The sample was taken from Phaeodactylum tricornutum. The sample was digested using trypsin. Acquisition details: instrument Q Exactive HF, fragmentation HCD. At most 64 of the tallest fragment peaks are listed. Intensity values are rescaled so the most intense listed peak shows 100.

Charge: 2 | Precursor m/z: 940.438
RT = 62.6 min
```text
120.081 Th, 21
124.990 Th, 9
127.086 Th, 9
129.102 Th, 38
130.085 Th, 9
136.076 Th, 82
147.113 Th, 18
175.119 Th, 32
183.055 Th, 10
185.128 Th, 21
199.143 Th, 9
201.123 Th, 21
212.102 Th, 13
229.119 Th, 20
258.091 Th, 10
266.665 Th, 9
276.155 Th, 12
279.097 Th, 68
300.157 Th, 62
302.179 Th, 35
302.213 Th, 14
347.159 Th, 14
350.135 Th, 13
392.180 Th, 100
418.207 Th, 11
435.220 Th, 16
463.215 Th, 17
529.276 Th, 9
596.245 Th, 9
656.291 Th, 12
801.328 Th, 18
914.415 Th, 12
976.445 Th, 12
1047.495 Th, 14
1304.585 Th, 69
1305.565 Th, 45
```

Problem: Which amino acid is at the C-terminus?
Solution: The residue is lysine (K).

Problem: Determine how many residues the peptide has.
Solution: Length: 16 residues.

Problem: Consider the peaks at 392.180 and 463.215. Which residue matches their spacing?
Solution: The residue matching the gap of 71.035 is alanine (A), residue mass 71.037.

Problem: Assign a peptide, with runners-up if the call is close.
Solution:
1. YDLALPC[+57.0215]ATQNEIDEK 99%

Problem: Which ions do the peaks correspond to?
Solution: 392.180 is b3, 136.076 is imm(Y), 1304.585 is y11, 279.097 is b2, 300.157 is internal-DLA, 129.102 is y1-H2O, 185.128 is internal-LA, 201.123 is internal-DL-CO, 229.119 is internal-DL, 147.113 is y1, 463.215 is b4, 435.220 is a4, 1047.495 is y9, 976.445 is y8, 276.155 is y2, 258.091 is internal-PC[+57.0215], 130.085 is y1-NH3

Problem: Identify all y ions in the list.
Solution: y1, y2, y8, y9 and y11.

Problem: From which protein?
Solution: Glutamate dehydrogenase (PHATRDRAFT_13951, B7G3X3), residues 318 to 333.